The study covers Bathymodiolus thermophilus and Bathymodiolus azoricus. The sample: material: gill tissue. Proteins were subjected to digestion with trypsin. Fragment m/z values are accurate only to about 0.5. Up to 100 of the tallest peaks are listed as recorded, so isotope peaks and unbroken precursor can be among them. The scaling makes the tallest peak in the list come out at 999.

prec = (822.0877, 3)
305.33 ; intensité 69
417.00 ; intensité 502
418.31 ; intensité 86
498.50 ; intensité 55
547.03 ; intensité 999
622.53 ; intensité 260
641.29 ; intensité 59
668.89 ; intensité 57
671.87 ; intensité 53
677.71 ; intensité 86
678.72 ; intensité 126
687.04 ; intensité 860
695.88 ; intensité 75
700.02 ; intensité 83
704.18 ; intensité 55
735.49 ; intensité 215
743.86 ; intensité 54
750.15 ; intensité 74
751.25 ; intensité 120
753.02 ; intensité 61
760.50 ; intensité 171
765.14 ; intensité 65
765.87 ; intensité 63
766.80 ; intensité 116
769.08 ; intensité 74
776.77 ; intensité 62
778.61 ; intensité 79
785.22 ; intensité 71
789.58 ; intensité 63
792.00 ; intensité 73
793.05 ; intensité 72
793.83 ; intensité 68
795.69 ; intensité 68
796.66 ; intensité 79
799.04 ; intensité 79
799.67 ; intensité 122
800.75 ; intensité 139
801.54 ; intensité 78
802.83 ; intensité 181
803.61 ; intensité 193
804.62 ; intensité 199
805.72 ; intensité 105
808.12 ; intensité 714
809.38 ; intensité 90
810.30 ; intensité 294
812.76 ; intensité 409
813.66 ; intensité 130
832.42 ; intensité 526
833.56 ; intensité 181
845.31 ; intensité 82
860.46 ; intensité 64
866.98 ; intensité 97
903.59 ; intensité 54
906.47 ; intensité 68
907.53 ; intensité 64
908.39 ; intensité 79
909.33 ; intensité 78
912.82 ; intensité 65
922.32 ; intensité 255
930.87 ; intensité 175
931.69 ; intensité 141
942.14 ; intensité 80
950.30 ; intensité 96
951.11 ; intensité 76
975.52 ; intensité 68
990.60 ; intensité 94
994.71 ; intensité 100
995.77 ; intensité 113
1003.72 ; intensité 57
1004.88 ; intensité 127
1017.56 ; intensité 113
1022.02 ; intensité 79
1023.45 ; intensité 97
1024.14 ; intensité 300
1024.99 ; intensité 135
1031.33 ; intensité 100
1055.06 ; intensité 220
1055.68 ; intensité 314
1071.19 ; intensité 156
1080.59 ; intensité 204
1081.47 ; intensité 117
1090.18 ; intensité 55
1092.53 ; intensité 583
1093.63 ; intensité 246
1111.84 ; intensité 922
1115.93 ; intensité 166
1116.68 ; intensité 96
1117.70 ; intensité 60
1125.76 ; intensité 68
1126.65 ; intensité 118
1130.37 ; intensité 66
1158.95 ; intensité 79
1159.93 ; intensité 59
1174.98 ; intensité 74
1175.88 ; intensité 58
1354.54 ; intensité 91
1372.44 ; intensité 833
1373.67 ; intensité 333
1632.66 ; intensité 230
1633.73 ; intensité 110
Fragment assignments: 418.31 = y4, 622.53 = y6 +GF, 832.42 = y8 +PL, 1092.53 = y10 +PY, 547.03 = y10^2, 765.87 = y14^2, 866.98 = y16^2 +TT, 930.87 = y17^2 +Q, 1004.88 = y18^2 +F, 1055.06 = y19^2 +T, 1111.84 = y20^2 +I, 1372.44 = b12, 687.04 = b12^2, 1632.66 = b14 +PY, 950.30 = b17^2 +PLG, 1024.14 = b18^2 +F, 1080.59 = b19^2 +I, 1115.93 = b20^2 +A, 1354.54 = b12-H2O, 677.71 = b12-H2O^2, 906.47 = a8, 735.49 = y7 or b13^2, 833.56 = y8 isotope, 1093.63 = y10 isotope, 1633.73 = b14 isotope
Top hit: LEITFQTTHEGDPYPLGFIASK [very strong, 99%]
Molecular formula: C114H170N26O35
Monoisotopic mass: 2463.2322 Da
Error: +3.7 ppm
Backbone bonds with an ion: 13 of 21
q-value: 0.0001
Order not fixed by the main ion series: L1-E2, H9-D12, P13-Y14, P15-L16, S21-K22